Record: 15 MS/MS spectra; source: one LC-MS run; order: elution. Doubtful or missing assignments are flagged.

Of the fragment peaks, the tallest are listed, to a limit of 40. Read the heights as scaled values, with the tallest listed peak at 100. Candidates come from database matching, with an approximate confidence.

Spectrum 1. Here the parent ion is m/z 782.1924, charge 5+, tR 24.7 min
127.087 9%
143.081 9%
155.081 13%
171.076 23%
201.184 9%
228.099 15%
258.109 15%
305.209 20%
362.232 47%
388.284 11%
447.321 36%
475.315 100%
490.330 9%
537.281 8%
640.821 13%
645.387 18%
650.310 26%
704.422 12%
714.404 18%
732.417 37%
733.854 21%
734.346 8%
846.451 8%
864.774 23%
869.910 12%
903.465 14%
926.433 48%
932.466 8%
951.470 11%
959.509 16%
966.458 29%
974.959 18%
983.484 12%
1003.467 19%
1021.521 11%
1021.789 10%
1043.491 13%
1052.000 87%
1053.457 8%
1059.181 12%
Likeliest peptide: (itraq8)-GIP(ox)GSP(ox)GGPGSDGK(itraq8)PGPP(ox)GSQGETGRP(ox)GPP(ox)GSP(ox)GPR (0.25)
Fragment assignments:
966.458  y10
640.821  y13 2+
733.854  y15 2+
869.910  y18 2+
926.433  y19 2+
974.959  y20 2+
650.310  y20 3+
1003.467  y21 2+
1052.000  y22 2+
864.774  y24 3+
983.484  y28 3+
1059.181  y31 3+
362.232  b1
475.315  b2
645.387  b4
732.417  b5
959.509  b8
1043.491  y22-NH3 2+
714.404  b5-H2O
447.321  a2
704.422  a5
127.087  int GP-CO
143.081  int P(ox)G-CO
155.081  int GP
171.076  int P(ox)G
228.099  int P(ox)GG
258.109  int P(ox)GS
490.330  int GK(itraq8)

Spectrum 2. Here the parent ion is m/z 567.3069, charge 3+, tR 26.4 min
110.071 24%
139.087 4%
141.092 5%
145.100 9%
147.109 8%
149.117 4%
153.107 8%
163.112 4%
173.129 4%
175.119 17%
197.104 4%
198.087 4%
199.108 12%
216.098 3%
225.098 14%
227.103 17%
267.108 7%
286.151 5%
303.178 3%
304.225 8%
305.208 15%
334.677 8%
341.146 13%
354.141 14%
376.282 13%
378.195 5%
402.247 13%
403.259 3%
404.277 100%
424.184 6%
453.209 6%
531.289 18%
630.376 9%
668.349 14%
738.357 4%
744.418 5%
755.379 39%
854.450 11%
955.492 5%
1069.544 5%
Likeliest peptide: (itraq8)-VPENTVSHEVQR as its M+1 isotope (0.99)
Mods: an iTRAQ 8-plex tag on the N-terminus
Fragment assignments:
175.119  y1
303.178  y2
402.247  y3
531.289  y4
668.349  y5
334.677  y5 2+
755.379  y6
378.195  y6 2+
854.450  y7
955.492  y8
1069.544  y9
404.277  b1
630.376  b3
744.418  b4
286.151  y2-NH3
738.357  y6-NH3
376.282  a1
197.104  int SH-CO
198.087  int NT-H2O
199.108  int PE-CO
216.098  int NT
225.098  int SH
227.103  int PE
267.108  int HE
341.146  int PEN
354.141  int SHE
453.209  int VSHE
110.071  immonium H

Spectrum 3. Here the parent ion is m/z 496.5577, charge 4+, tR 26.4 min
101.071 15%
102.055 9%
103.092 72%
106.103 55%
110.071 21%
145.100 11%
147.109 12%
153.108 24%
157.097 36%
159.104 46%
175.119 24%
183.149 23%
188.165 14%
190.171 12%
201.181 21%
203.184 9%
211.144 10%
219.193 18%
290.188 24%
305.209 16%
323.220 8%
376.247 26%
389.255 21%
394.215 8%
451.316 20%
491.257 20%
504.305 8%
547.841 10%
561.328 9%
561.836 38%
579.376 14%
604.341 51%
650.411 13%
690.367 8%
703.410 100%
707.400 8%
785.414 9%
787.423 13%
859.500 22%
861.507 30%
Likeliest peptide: (itraq8)-AQGEK(itraq8)PLAGAK(itraq8) as its M+1 isotope (0.99)
Mods: an iTRAQ 8-plex tag on the N-terminus, an iTRAQ 8-plex tag on K5 and an iTRAQ 8-plex tag on K11
Fragment assignments:
451.316  y1
579.376  y3
290.188  y3 2+
650.411  y4
376.247  b1
504.305  b2
561.328  b3
690.367  b4
561.836  b5 2+
101.071  immonium Q
102.055  immonium E
305.209  whole tag

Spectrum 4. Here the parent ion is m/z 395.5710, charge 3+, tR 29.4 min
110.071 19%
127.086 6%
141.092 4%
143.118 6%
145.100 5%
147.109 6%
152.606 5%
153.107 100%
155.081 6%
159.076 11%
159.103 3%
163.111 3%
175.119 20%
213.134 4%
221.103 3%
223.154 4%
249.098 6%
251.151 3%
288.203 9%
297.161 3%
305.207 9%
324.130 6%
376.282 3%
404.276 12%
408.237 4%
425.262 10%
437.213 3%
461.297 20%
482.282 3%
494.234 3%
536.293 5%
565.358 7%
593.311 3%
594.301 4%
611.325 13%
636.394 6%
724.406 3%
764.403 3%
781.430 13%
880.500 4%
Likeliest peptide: (itraq8)-VGLE(cam)HLR (0.75)
Fragment assignments:
175.119  y1
288.203  y2
425.262  y3
213.134  y3 2+
611.325  y4
724.406  y5
781.430  y6
404.276  b1
461.297  b2
408.237  y3-NH3
593.311  y4-H2O
594.301  y4-NH3
297.161  y4-H2O 2+
764.403  y6-NH3
376.282  a1
437.213  int LE(cam)H
494.234  int GLE(cam)H
110.071  immonium H

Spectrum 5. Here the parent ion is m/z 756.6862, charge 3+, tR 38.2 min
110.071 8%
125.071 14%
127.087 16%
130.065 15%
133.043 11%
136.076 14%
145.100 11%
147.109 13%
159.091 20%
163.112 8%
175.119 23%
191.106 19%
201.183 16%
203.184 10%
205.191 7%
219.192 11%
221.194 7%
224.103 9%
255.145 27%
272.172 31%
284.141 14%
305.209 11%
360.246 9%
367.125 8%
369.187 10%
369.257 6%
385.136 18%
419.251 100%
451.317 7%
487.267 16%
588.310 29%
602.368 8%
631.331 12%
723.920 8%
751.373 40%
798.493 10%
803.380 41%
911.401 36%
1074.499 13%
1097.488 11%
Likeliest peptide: (itraq8)-NPDGDVN(deam)GPWC(cam)YTTNPR (0.60); alternatively (itraq8)-NPDGDVNGPWC(cam)YTTNPR as its M+1 isotope (0.25)
Deamidation and a 13C precursor both add about 1 Da.
From protein: Plasminogen (PLG, A0A452E7A0)
Fragment assignments (top candidate):
175.119  y1
272.172  y2
487.267  y4
588.310  y5
751.373  y6
911.401  y7
1097.488  y8
419.251  b1
631.331  b3
803.380  b5
1074.499  b8
255.145  y2-NH3
369.187  y3-NH3
284.141  int PW
385.136  int PDGD
133.043  immonium C(cam)
136.076  immonium Y
159.091  immonium W
305.209  whole tag

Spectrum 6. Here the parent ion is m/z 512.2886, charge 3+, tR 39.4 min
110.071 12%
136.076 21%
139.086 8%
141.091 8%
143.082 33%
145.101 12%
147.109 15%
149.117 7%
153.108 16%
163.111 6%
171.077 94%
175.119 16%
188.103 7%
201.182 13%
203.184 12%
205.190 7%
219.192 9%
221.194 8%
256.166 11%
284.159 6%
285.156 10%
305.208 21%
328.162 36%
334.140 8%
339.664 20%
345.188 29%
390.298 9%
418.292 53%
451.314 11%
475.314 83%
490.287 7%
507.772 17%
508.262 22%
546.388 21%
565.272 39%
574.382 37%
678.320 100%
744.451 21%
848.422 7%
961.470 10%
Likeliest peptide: (itraq8)-LGVP(ox)GLP(ox)GYP(ox)GR (0.75)
Fragment assignments:
175.119  y1
345.188  y3
565.272  y5
678.320  y6
339.664  y6 2+
848.422  y8
961.470  y9
418.292  b1
475.314  b2
574.382  b3
744.451  b5
328.162  y3-NH3
390.298  a1
546.388  a3
143.082  int P(ox)G-CO
171.077  int P(ox)G
284.159  int P(ox)GL
334.140  int P(ox)GY
136.076  immonium Y

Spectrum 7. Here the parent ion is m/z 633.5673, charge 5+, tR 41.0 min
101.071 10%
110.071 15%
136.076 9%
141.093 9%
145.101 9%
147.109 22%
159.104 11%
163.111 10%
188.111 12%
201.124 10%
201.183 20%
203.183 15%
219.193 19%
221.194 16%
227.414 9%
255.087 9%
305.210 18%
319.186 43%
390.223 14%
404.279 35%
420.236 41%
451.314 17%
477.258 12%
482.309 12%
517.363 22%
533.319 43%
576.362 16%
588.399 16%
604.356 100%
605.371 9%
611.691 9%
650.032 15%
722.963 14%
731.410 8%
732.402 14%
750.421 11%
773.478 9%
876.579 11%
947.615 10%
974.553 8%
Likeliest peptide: (itraq8)-VLAGQTLDIN(deam)MAGEPK(itraq8)PNRPK(itraq8) as its M+1 isotope (0.55); alternatively (itraq8)-VLAGQTLDINMAGEPK(itraq8)PNRPK(itraq8) as its M+2 isotope (0.25)
Deamidation and a 13C precursor both add about 1 Da.
Fragment assignments (top candidate):
451.314  y1
722.963  y7 2+
482.309  y7 3+
611.691  y11 3+
974.553  y12 2+
650.032  y12 3+
404.279  b1
517.363  b2
588.399  b3
773.478  b5
101.071  immonium Q
305.210  whole tag

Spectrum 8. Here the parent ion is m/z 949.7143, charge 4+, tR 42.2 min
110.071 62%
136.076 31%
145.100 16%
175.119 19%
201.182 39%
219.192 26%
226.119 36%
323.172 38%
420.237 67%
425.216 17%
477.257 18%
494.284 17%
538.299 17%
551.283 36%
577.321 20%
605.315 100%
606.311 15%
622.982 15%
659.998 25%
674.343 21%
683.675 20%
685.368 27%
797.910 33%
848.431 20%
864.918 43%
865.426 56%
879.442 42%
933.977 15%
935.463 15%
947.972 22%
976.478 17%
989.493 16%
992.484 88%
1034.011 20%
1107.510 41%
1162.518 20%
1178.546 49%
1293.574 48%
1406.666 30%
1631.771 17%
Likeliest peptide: (itraq8)-DGQPESEDK(itraq8)YHTAPPQLDADGSYFLYSR as its M+1 isotope (0.99)
Mods: an iTRAQ 8-plex tag on the N-terminus and an iTRAQ 8-plex tag on K9
Fragment assignments:
175.119  y1
425.216  y3
538.299  y4
685.368  y5
848.431  y6
935.463  y7
992.484  y8
1107.510  y9
1178.546  y10
1293.574  y11
1406.666  y12
1631.771  y14
864.918  y15 2+
420.237  b1
477.257  b2
605.315  b3
1162.518  b8
797.910  b9 2+
879.442  b10 2+
947.972  b11 2+
1034.011  b13 2+
989.493  b12-H2O 2+
577.321  a3
226.119  int QP
323.172  int PPQ
551.283  int PPQLD
110.071  immonium H
136.076  immonium Y
865.426  y15 2+ isotope

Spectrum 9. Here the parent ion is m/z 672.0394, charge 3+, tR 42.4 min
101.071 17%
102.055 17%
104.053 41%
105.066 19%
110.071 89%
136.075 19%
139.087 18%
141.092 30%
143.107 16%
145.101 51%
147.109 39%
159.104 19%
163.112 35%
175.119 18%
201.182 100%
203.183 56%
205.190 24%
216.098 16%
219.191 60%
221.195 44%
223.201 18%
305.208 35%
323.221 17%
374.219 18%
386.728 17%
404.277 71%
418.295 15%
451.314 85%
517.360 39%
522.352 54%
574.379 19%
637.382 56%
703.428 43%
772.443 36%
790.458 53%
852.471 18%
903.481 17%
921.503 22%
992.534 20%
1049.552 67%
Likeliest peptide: (itraq8)-VLGESMAGISQN(deam)AK(itraq8) (0.90)
Mods: an iTRAQ 8-plex tag on the N-terminus, deamidation on N12 and an iTRAQ 8-plex tag on K14
Fragment assignments:
451.314  y1
522.352  y2
637.382  y3
852.471  y5
404.277  b1
517.360  b2
574.379  b3
703.428  b4
790.458  b5
921.503  b6
992.534  b7
1049.552  b8
772.443  b5-H2O
903.481  b6-H2O
216.098  int SQ
101.071  immonium Q
102.055  immonium E
104.053  immonium M

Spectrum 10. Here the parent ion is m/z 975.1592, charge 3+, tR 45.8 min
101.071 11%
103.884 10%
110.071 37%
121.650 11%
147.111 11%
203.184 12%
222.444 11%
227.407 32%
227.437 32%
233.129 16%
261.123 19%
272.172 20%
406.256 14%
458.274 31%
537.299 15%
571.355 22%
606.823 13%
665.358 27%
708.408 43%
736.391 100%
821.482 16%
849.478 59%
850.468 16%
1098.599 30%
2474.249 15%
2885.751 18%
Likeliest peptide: (itraq8)-TMQALPYNTQGNSN(deam)NYLHLSVPR (0.40); alternatively (itraq8)-TMQALPYN(deam)TQGNSNNYLHLSVPR (0.15); alternatively (itraq8)-TMQALPYNTQGNSNNYLHLSVPR as its M+1 isotope (0.15); alternatively (itraq8)-TMQALPYNTQGN(deam)SNNYLHLSVPR (0.10)
Deamidation and a 13C precursor both add about 1 Da.
Fragment assignments (top candidate):
272.172  y2
458.274  y4
571.355  y5
708.408  y6
1098.599  y9
406.256  b1
537.299  b2
665.358  b3
736.391  b4
849.478  b5
821.482  a5
233.129  int PY-CO
261.123  int PY
101.071  immonium Q
110.071  immonium H

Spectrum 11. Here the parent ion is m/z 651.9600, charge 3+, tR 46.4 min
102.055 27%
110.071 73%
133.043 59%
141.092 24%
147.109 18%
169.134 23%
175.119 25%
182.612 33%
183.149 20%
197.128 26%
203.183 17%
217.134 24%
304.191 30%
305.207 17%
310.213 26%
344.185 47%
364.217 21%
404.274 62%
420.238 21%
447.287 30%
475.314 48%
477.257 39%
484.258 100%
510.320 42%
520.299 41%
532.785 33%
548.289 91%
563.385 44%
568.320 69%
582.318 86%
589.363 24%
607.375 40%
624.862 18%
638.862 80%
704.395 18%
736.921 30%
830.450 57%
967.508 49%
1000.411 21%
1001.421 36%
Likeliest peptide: (itraq8)-DGAPFC(cam)PEC(cam)YFER as its M+2 isotope (0.65)
Fragment assignments:
175.119  y1
1000.411  y7
420.238  b1
477.257  b2
548.289  b3
520.299  a3
102.055  immonium E
133.043  immonium C(cam)
1001.421  y7 isotope

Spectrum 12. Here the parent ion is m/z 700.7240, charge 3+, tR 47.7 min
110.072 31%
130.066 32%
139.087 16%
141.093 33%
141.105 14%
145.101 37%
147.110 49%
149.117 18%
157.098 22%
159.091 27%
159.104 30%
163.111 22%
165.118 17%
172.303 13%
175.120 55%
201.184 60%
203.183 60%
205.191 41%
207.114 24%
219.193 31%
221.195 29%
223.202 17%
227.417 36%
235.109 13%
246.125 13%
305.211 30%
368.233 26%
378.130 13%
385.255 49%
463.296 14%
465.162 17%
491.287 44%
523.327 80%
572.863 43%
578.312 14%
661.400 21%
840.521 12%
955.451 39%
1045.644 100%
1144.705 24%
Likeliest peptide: (itraq8)-WSFDDVPMK(itraq8)PLR as its M+1 isotope (0.75)
Fragment assignments:
175.120  y1
385.255  y3
1045.644  y6
523.327  y6 2+
1144.705  y7
572.863  y7 2+
491.287  b1
955.451  b5
368.233  y3-NH3
463.296  a1
378.130  int FDD
465.162  int SFDD
661.400  int PMK(itraq8)
159.091  immonium W
305.211  whole tag

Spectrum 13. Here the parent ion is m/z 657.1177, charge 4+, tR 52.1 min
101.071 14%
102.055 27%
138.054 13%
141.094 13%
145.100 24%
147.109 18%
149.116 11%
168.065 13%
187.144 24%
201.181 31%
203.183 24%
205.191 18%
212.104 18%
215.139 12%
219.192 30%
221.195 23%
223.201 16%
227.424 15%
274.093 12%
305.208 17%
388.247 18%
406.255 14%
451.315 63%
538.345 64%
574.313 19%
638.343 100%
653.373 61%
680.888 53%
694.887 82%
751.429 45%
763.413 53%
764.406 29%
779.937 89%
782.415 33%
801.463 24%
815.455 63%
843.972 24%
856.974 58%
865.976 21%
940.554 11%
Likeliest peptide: (itraq8)-TIEDLRDQILGATIEN(deam)SK(itraq8) (0.90)
Mods: an iTRAQ 8-plex tag on the N-terminus, deamidation on N16 and an iTRAQ 8-plex tag on K18; From protein: Keratin, type I cytoskeletal 19 (KRT19, A0A452FYB3)
Fragment assignments:
451.315  y1
538.345  y2
653.373  y3
782.415  y4
406.255  b1
763.413  b4
574.313  b7 2+
638.343  b8 2+
694.887  b9 2+
751.429  b10 2+
779.937  b11 2+
815.455  b12 2+
865.976  b13 2+
764.406  y4-H2O
856.974  b13-H2O 2+
187.144  int TI-CO
215.139  int TI
101.071  immonium Q
102.055  immonium E
305.208  whole tag

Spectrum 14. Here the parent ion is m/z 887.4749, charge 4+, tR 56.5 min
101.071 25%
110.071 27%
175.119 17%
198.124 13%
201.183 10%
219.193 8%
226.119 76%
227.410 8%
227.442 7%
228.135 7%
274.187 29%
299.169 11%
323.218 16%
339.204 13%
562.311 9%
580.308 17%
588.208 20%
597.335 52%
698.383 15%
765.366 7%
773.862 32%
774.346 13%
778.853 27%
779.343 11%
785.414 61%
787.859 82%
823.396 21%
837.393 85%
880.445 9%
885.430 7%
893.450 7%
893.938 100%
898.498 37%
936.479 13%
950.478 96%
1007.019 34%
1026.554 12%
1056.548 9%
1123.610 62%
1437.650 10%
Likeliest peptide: (itraq8)-C(cam)TASNAAGTTQ(-nh3)SHVLLLVQALPQISTPPEVR (0.35); alternatively (itraq8)-C(cam)TASN(-nh3)AAGTTQSHVLLLVQALPQISTPPEVR (0.30)
The peaks do not settle the modification site.
Fragment assignments (top candidate):
175.119  y1
274.187  y2
597.335  y5
299.169  y5 2+
698.383  y6
785.414  y7
898.498  y8
1026.554  y9
1123.610  y10
562.311  y10 2+
1437.650  b12
787.859  b13 2+
837.393  b14 2+
893.938  b15 2+
950.478  b16 2+
1007.019  b17 2+
1056.548  b18 2+
580.308  y5-NH3
778.853  b13-H2O 2+
779.343  b13-NH3 2+
885.430  b15-NH3 2+
198.124  int PQ-CO
226.119  int PQ
228.135  int VQ
339.204  int LPQ
101.071  immonium Q
110.071  immonium H

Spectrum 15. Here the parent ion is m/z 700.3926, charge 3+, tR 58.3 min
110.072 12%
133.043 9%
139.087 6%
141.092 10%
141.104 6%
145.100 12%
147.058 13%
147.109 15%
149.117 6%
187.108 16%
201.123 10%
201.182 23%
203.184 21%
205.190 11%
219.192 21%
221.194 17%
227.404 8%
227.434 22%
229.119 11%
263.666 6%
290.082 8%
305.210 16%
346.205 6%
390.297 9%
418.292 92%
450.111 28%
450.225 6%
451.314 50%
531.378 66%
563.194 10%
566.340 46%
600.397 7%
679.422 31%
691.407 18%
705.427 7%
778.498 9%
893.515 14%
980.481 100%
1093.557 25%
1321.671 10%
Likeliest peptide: (itraq8)-LIC(cam)C(pam)DILDVLDK(itraq8) (0.75)
Fragment assignments:
451.314  y1
566.340  y2
679.422  y3
893.515  y5
418.292  b1
531.378  b2
691.407  b3
980.481  b5
1093.557  b6
1321.671  b8
390.297  a1
563.194  int IC(cam)C(pam)D
133.043  immonium C(cam)
305.210  whole tag

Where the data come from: Organism of origin: Capra hircus. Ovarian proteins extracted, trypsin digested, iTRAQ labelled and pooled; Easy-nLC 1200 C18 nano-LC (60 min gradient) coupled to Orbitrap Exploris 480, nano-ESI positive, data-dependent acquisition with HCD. Sample conditions: strain: Anhui white goat; material: ovary; itraq mix: prepubertal and pubertal ovaries. Peptides were generated by digestion with trypsin.